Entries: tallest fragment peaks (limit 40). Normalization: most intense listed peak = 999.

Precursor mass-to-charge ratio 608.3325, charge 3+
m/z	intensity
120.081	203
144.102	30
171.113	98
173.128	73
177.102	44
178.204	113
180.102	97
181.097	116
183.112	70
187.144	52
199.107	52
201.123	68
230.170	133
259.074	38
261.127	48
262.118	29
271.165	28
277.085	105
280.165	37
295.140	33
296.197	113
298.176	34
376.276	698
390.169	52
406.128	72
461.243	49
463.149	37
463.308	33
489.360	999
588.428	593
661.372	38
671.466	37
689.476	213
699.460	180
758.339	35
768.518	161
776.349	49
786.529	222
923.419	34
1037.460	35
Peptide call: VTLM(+15.99)EEGFNPTVIK(+229.16)
Match probability: 0.99
Alternatives: -
Formula: C79[13C]4H136N17[15N]O25S
Mass error: +0.4 ppm
Matched intensity: 87%
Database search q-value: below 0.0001
Protein: Long-chain fatty acid transport protein 2 (Slc27a2, O35488)
Observed mass: 1821.976 Da
Order not shown by the fragments: V1-T2, L3-M4, E5-G7
What each peak is:
120.081	203	imm F
144.102	30	n/a
171.113	98	PT-CO internal
173.128	73	a(2)
177.102	44	n/a
178.204	113	n/a
180.102	97	n/a
181.097	116	PT-H2O internal
183.112	70	b(2)-H2O
187.144	52	n/a
199.107	52	PT internal
201.123	68	b(2)
230.170	133	cleaved tag
259.074	38	M(+15.99)E-H2O internal
261.127	48	LM(+15.99) internal
262.118	29	FN internal
271.165	28	n/a
277.085	105	M(+15.99)E internal
280.165	37	PTV-H2O internal
295.140	33	n/a
296.197	113	b(3)-H2O
298.176	34	PTV internal
376.276	698	y(1)
390.169	52	LM(+15.99)E internal
406.128	72	M(+15.99)EE internal
461.243	49	b(4)
463.149	37	M(+15.99)EEG internal
463.308	33	n/a
489.360	999	y(2)
588.428	593	y(3)
661.372	38	n/a
671.466	37	y(4)-H2O
689.476	213	y(4)
699.460	180	n/a
758.339	35	b(7)-H2O
768.518	161	y(5)-H2O
776.349	49	b(7)
786.529	222	y(5)
923.419	34	b(8)
1037.460	35	b(9)

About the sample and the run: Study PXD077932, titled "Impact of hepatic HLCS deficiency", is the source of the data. The sample under study is from Mus musculus. Recorded for this sample: run type: fraction series; material: liver; genotype: Hlcs floxed; time: 24 h fasted; tmt mix: eGFP-injected control and iCre-injected Hlcs liver knockout; fraction: 15. Digestion of the proteins employed trypsin. MS2 spectra: HCD, acquired on Orbitrap Fusion Lumos.